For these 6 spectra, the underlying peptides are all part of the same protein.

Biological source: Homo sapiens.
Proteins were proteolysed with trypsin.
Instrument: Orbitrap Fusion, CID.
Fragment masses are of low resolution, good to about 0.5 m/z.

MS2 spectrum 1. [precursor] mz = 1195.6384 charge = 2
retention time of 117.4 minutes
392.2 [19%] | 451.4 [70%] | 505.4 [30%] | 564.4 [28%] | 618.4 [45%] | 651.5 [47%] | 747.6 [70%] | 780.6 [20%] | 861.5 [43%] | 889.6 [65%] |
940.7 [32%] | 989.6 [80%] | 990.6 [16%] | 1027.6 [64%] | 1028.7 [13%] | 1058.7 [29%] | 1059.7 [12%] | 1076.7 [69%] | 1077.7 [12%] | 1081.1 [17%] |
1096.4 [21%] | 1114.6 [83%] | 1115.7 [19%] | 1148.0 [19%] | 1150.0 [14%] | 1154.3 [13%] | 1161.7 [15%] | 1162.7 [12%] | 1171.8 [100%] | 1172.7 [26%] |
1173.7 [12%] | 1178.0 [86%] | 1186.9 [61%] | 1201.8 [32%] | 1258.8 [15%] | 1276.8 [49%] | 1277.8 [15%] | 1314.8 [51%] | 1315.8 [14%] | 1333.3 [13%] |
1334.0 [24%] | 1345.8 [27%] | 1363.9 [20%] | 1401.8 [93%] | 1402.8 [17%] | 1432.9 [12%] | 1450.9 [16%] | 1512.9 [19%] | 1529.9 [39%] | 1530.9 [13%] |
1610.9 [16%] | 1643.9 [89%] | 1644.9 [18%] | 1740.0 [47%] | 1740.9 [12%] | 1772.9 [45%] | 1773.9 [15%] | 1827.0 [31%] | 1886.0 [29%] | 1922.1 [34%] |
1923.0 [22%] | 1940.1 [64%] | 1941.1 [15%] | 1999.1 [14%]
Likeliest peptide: [TMTpro]-SLLENQSLSSSC[Carbamidomethyl]ESLK[TMTpro] (secure, 99%)
Peak labels: {"b8-H2O": 1171.8, "y10": 1401.8, "y12": 1643.9, "y7": 1114.6, "b6": 989.6, "y1": 451.4, "b4": 747.6, "b7": 1076.7, "b15": 1940.1, "y6": 1027.6, "precursor-H2O++": 1186.9, "y9": 1314.8, "b9": 1276.8, "b13": 1740.0, "y3": 651.5, "y13": 1772.9, "b3": 618.4, "b5": 861.5, "y11": 1529.9, "b15-H2O": 1922.1, "y8": 1201.8, "y5": 940.7, "b14": 1827.0, "b2": 505.4, "b7-H2O": 1058.7, "y14": 1886.0, "y2": 564.4, "b10-H2O": 1345.8, "b10": 1363.9, "y4": 780.6, "y11-NH3": 1512.9, "b1": 392.2, "y7 iso1": 1115.7, "y12 iso1": 1644.9, "y10 iso1": 1402.8, "b6 iso1": 990.6, "b11": 1450.9, "b12": 1610.9, "b15 iso1": 1941.1, "b9-H2O": 1258.8, "a8": 1161.7, "y13 iso1": 1773.9, "b9 iso1": 1277.8, "y9 iso1": 1315.8, "y15": 1999.1, "y11 iso1": 1530.9, "y6 iso1": 1028.7, "b13 iso1": 1740.9, "b11-H2O": 1432.9, "b7 iso1": 1077.7}

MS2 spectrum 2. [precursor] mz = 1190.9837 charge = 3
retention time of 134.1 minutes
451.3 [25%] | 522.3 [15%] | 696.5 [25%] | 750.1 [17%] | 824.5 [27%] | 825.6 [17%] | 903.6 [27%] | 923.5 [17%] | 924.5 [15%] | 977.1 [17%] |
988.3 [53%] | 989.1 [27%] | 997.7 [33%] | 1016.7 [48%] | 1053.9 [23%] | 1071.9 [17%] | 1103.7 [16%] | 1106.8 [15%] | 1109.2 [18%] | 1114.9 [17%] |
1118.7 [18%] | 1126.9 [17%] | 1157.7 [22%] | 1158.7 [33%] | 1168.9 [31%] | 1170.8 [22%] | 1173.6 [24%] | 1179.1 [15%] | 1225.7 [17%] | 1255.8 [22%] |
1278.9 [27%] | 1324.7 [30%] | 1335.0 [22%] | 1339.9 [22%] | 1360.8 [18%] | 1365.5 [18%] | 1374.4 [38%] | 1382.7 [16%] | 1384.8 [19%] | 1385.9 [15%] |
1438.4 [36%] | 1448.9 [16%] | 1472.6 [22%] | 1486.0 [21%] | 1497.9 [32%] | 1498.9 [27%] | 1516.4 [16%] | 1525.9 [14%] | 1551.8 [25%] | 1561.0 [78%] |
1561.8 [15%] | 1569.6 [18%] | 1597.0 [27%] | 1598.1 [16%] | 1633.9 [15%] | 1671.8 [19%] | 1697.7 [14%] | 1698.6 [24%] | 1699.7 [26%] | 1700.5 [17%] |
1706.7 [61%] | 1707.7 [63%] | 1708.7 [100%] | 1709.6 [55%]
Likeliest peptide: [TMTpro]-ELENLLSQEEEENIVLEEENK[TMTpro]K[TMTpro] (secure, 99%)
Peak labels: {"b21++": 1561.0, "b14++": 988.3, "b6": 1016.7, "b17++": 1158.7, "y3": 997.7, "y7": 1497.9, "b5": 903.6, "y7 iso1": 1498.9, "y8": 1597.0, "y1": 451.3, "y14++": 1170.8, "y5": 1255.8, "y17++": 1335.0, "y6": 1384.8, "b9": 1360.8, "y21++": 1569.6, "y11++": 977.1, "y15-H2O++": 1225.7, "y4": 1126.9, "b7": 1103.7, "y8 iso1": 1598.1, "y6 iso1": 1385.9}

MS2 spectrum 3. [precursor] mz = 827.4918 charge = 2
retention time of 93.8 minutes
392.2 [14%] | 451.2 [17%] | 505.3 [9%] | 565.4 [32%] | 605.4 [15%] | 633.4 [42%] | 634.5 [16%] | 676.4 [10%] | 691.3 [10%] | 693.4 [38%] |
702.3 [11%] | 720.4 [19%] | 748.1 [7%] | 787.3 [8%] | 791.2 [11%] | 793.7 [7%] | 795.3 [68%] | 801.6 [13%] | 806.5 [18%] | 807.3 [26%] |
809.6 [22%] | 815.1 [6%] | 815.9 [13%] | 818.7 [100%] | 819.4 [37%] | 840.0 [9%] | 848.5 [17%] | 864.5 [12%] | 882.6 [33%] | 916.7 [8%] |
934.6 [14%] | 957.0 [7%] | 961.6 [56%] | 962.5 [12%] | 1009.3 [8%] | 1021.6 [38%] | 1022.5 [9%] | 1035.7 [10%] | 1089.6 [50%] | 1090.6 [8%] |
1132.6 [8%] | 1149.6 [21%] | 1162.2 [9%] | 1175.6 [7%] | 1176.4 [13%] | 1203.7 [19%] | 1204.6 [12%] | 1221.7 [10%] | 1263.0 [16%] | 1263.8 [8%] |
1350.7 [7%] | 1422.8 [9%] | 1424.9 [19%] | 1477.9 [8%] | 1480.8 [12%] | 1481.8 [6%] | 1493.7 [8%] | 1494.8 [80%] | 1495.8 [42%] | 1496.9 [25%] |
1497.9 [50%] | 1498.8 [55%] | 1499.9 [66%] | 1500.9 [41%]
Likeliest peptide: [TMTpro]-SLQSQLQNK[TMTpro] (secure, 99%)
Peak labels: {"precursor-H2O++": 818.7, "b6": 961.6, "b7": 1089.6, "b3": 633.4, "y3": 693.4, "y6": 1021.6, "precursor-NH3++": 819.4, "y2": 565.4, "y7": 1149.6, "b8": 1203.7, "b4": 720.4, "y4": 806.5, "y1": 451.2, "b5": 848.5, "b3 iso1": 634.5, "a3": 605.4, "b1": 392.2, "y5": 934.6, "b8 iso1": 1204.6, "b6 iso1": 962.5, "y3-NH3": 676.4, "b2": 505.3, "y6 iso1": 1022.5, "y7-NH3": 1132.6, "y5-H2O": 916.7, "b7 iso1": 1090.6, "a8": 1175.6}

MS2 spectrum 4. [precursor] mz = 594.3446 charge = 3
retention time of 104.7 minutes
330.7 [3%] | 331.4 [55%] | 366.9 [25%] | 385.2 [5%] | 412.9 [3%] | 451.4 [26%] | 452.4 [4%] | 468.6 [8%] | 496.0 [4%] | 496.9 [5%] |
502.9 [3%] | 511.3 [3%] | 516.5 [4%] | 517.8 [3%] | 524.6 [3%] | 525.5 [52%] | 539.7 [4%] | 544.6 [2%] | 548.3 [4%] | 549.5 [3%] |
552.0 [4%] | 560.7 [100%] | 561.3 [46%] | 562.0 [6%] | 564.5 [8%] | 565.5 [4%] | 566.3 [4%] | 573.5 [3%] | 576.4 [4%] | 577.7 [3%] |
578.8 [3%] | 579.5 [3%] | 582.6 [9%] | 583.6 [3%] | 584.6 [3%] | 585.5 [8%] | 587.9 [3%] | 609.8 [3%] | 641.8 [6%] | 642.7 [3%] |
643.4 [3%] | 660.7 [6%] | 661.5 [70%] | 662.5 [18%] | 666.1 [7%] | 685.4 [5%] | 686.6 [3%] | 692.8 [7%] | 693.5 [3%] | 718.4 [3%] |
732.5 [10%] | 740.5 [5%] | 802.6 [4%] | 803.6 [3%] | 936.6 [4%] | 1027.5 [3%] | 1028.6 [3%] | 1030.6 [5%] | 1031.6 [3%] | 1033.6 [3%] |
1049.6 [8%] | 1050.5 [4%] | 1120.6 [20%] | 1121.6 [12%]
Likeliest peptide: [TMTpro]-QMEGEGIAPIK[TMTpro] (secure, 99%)
Peak labels: {"b8++": 560.7, "y3": 661.5, "y3++": 331.4, "b7++": 525.5, "y1": 451.4, "y4++": 366.9, "b8": 1120.6, "y3 iso1": 662.5, "b8 iso1": 1121.6, "y4": 732.5, "b7": 1049.6, "y1 iso1": 452.4, "b6": 936.6, "b7 iso1": 1050.5, "b3": 693.5}

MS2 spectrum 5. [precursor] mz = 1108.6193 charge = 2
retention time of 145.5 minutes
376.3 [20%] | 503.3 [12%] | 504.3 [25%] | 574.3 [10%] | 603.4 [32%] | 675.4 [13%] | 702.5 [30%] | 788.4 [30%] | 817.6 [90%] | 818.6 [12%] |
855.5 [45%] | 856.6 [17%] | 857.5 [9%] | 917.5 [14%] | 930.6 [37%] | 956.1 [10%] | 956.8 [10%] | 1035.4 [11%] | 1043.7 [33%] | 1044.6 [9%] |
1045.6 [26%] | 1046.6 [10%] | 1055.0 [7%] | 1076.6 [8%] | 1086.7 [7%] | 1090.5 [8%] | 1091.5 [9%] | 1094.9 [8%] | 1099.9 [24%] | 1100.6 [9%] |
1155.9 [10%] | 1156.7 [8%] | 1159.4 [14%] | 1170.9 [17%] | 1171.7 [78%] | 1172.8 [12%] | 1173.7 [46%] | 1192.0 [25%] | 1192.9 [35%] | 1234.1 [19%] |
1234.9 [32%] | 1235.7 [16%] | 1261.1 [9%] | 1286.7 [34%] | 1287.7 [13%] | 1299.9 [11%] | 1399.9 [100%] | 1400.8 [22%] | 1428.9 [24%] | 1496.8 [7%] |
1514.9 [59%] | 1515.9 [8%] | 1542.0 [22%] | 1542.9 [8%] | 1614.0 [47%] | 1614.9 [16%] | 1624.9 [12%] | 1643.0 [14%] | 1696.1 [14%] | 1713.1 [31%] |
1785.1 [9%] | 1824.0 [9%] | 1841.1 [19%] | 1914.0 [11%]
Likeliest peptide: [TMTpro]-AQVVDLLQQELTAAEQR (secure, 99%)
Peak labels: {"y12": 1399.9, "b5": 817.6, "b8": 1171.7, "y13": 1514.9, "y14": 1614.0, "y10": 1173.7, "b6": 930.6, "y11": 1286.7, "b7": 1043.7, "b3": 603.4, "y15": 1713.1, "y7": 788.4, "b4": 702.5, "y9": 1045.6, "b2": 504.3, "precursor-H2O++": 1099.9, "b10": 1428.9, "y12 iso1": 1400.8, "b11": 1542.0, "b1": 376.3, "y16": 1841.1, "y14 iso1": 1614.9, "b13-H2O": 1696.1, "y8": 917.5, "b12": 1643.0, "y6": 675.4, "y11 iso1": 1287.7, "b5 iso1": 818.6, "y4": 503.3, "b12-H2O": 1624.9, "b8 iso1": 1172.8, "b15": 1914.0, "b9": 1299.9, "y9 iso1": 1046.6, "y5": 574.3, "y16-NH3": 1824.0, "b7 iso1": 1044.6, "b14": 1785.1, "y10-NH3": 1156.7, "y13 iso1": 1515.9, "b11 iso1": 1542.9, "y13-H2O": 1496.8}

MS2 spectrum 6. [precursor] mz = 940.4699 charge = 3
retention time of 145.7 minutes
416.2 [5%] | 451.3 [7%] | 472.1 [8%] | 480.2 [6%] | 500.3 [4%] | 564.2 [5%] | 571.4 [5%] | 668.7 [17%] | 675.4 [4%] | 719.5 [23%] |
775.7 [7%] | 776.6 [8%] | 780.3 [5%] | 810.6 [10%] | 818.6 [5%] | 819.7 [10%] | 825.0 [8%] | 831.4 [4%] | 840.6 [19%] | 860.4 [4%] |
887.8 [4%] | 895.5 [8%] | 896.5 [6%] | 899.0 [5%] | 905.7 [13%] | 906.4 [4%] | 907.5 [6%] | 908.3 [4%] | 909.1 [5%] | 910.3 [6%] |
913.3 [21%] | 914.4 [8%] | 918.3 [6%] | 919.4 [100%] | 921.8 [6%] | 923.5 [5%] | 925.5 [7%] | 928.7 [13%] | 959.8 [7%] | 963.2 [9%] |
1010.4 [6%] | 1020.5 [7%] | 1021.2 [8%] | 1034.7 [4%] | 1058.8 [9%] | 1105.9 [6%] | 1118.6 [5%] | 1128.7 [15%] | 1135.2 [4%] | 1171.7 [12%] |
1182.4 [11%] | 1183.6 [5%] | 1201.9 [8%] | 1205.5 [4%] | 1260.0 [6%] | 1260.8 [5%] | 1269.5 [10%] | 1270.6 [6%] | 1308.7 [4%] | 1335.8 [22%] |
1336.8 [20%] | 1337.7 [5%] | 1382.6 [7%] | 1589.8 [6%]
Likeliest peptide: [TMTpro]-LSGLANVVLHELSGDDDTDQNM[Oxidation]R (secure, 99%)
Peak labels: {"b11++": 719.5, "b19++": 1128.7, "b15++": 905.7, "b9": 1171.7, "y10": 1182.4, "b13++": 819.7, "y11": 1269.5, "b13-H2O++": 810.6, "b8": 1058.8, "b16++": 963.2, "y7": 895.5, "y22++": 1201.9, "y14++": 825.0, "b7": 959.8, "y12": 1382.6, "y8": 1010.4, "y11 iso1": 1270.6, "y4": 564.2, "y6": 780.3, "y10 iso1": 1183.6, "b4": 675.4, "b10": 1308.7, "b6": 860.4}

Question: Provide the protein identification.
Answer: Golgin subfamily B member 1 (GOLGB1, Q14789).